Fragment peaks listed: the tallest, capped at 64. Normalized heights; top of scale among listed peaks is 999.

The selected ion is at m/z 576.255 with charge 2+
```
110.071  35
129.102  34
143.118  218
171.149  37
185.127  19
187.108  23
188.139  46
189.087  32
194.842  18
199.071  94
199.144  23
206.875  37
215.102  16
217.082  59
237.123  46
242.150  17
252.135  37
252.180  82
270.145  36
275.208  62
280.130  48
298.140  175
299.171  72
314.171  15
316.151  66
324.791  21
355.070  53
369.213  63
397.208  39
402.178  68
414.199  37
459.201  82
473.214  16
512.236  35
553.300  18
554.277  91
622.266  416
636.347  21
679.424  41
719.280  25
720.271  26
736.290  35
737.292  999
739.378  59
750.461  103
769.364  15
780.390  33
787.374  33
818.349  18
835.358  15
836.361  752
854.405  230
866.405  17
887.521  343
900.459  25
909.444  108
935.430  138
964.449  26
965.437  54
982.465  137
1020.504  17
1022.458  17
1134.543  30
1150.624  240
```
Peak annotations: 737.292 y5, 836.361 y6, 622.266 y4, 298.140 b3-H2O, 935.430 y7, 199.071 b2-H2O, 459.201 y3, 299.171 y2, 316.151 b3, 217.082 b2, 397.208 b4-H2O, 171.149 VV-CO internal, 512.236 b5-H2O, 189.087 a2, 720.271 y5-NH3, 719.280 y5-H2O, 187.108 SV internal, 199.144 VV internal, 185.127 y1, 818.349 y6-H2O, 1022.458 y8, 215.102 VD internal, 314.171 VVD internal
Ranked matches:
1. ESVVDYC[Carbamidomethyl]NR[Label:13C(6)15N(4)] (prob. 0.99)
Modified residues: carbamidomethylation on C7 and a heavy SILAC label on R9; Elemental formula: C40[13C]6H72N10[15N]4O18S; Backbone bonds with an ion: 8 of 8; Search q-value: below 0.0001; Source protein: Translocation protein SEC62 (SEC62, Q99442); Precursor neutral mass: 1150.495 Da; Residues whose order the peaks leave open: none

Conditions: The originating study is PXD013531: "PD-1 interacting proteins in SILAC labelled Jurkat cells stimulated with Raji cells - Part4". The specimen is from Homo sapiens. Proteins were cut into peptides with trypsin. Instrument: Orbitrap Fusion Lumos. Fragment m/z values are singly charged equivalents where a charge could be assigned, and as recorded otherwise.